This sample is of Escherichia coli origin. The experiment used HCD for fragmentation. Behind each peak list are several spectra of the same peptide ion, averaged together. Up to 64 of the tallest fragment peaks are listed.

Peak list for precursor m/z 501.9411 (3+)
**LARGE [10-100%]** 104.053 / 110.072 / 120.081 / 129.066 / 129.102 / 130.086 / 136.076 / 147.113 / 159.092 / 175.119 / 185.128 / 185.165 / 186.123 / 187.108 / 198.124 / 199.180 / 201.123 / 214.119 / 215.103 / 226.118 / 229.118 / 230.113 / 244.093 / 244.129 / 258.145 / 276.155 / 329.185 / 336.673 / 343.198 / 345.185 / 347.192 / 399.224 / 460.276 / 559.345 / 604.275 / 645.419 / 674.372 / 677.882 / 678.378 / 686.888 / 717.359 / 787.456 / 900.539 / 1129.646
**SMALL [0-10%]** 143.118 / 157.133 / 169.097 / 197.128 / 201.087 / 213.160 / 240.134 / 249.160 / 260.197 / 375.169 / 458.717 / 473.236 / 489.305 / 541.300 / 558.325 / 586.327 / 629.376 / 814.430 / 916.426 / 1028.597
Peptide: MN[Deamidated]KTQLIDVIAEK
Certainty: 0.99
PTMs: deamidation on N2; Source protein: DNA-binding protein HU-alpha (hupA, P0ACF0); Species: Escherichia coli; Order not fixed by the main ion series: none
Annotated peaks: 147.11: y1, 276.16: y2, 347.19: y3, 460.28: y4, 559.35: y5, 674.37: y6, 787.46: y7, 900.54: y8, 1028.60: y9, 1129.65: y10, 629.38: y11++, 686.89: y12++, 375.17: b3, 604.28: b5, 717.36: b6, 473.24: b8++, 129.10: y1-H2O, 130.09: y1-NH3, 258.15: y2-H2O, 329.19: y3-H2O, 677.88: y12-H2O++, 678.38: y12-NH3++, 157.13: int. IA-CO, 185.13: int. IA, 185.17: int. VI-CO, 187.11: int. DV-CO, 201.09: int. AE, 201.12: int. ID-CO, 213.16: int. VI, 215.10: int. DV, 229.12: int. ID, 230.11: int. TQ, 244.13: int. N[Deamidated]K, 343.20: int. TQL, 399.22: int. DVIA, 104.05: immonium M